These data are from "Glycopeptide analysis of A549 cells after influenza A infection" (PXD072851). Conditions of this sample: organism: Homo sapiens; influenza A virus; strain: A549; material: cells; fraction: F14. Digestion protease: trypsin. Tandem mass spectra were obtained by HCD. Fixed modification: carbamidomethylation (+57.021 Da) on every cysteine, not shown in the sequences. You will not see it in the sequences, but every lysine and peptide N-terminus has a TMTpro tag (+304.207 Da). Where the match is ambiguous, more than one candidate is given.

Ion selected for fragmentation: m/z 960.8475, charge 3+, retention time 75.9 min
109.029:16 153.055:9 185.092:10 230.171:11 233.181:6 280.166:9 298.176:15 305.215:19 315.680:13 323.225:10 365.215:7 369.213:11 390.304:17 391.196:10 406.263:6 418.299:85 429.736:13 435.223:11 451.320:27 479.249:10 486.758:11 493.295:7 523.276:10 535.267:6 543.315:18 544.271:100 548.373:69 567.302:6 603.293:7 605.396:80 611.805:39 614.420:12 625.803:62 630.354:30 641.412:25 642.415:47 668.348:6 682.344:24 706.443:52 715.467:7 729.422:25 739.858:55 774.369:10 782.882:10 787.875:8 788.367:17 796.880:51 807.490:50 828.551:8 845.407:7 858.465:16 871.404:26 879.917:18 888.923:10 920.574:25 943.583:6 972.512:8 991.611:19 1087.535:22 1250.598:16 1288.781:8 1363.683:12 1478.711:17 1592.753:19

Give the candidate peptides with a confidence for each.
TSHVENDYIDNPSLALTTGPK
Posterior probability: 99%
Lower-ranked matches: none in contention

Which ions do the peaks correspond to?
[(185.092, "PS internal"), (280.166, "PSL-18 internal"), (298.176, "PSL internal"), (305.215, "cleaved tag"), (315.680, "b_3^2"), (365.215, "b_4^2"), (369.213, "PSLA internal"), (406.263, "b_1"), (429.736, "b_5^2"), (451.320, "y_1"), (486.758, "b_6^2"), (493.295, "b_2"), (535.267, "b_7-18^2"), (544.271, "b_7^2"), (548.373, "y_2"), (605.396, "y_3"), (625.803, "b_8^2"), (630.354, "b_3"), (682.344, "b_9^2"), (706.443, "y_4"), (729.422, "b_4"), (739.858, "b_10^2"), (787.875, "b_11-18^2"), (788.367, "b_11-17^2"), (796.880, "b_11^2"), (807.490, "y_5"), (845.407, "b_12^2"), (858.465, "b_5"), (879.917, "b_13-18^2"), (888.923, "b_13^2"), (920.574, "y_6"), (972.512, "b_6"), (991.611, "y_7"), (1087.535, "b_7"), (1250.598, "b_8"), (1288.781, "y_10"), (1363.683, "b_9"), (1478.711, "b_10"), (1592.753, "b_11")]

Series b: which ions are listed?
b1, b2, b3, b4, b5, b6, b7, b8, b9, b10, b11, b12 and b13.

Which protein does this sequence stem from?
Protein sprouty homolog 4 (SPRY4, Q9C004, Homo sapiens), residues 45 to 65.

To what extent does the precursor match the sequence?
The expected m/z is 960.8460, making the error +1.6 ppm.